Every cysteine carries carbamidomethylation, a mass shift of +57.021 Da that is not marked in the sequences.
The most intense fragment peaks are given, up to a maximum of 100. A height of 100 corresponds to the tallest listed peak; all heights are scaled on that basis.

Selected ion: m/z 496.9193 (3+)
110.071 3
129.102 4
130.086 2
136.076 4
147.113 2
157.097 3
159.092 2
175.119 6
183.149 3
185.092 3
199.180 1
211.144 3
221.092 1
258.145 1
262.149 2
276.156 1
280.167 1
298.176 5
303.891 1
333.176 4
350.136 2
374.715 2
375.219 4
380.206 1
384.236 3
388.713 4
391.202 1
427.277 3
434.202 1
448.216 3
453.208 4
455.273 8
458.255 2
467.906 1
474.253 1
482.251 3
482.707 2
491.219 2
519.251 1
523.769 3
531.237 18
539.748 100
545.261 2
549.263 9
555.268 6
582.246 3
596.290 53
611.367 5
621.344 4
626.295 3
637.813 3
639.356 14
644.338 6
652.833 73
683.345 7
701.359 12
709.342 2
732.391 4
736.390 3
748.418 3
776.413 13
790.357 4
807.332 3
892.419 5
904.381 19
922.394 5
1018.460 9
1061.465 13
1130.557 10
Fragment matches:
175.119,y1 +R
453.208,y3 +YD
582.246,y4 +E
434.202,y6^2 +RE
491.219,y7^2 +N
539.748,y8^2 +P
596.290,y9^2 +I
652.833,y10^2 +L
701.359,y11^2 +P
467.906,y11^3
185.092,b2 +SP
298.176,b3 +L
482.707,y7-NH3^2
1061.465,y8-NH3
531.237,y8-NH3^2
280.167,b3-H2O
157.097,a2
183.149,PL-CO internal
211.144,PL internal
136.076,Imm-Y
Likeliest peptide: SPLIPNREEYDR (99%)
Calculated mass: 1487.7369 Da
Precursor error: -0.5 ppm
Intensity explained: 60%
From protein: Acetyl-coenzyme A synthetase (PPAR00522_LOCUS11893, A0A6U0VSC6)
Position in protein: 26-37
Precursor neutral mass: 1487.736 Da

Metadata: Origin (species): Polytomella sp. SAG 198.80. Conditions of this sample: strain: SAG 198.80; material: cells; medium: HAP medium with acetate (1 gC/L); time: exponential growth phase. Proteins were digested with trypsin. Data were collected on Q Exactive HF.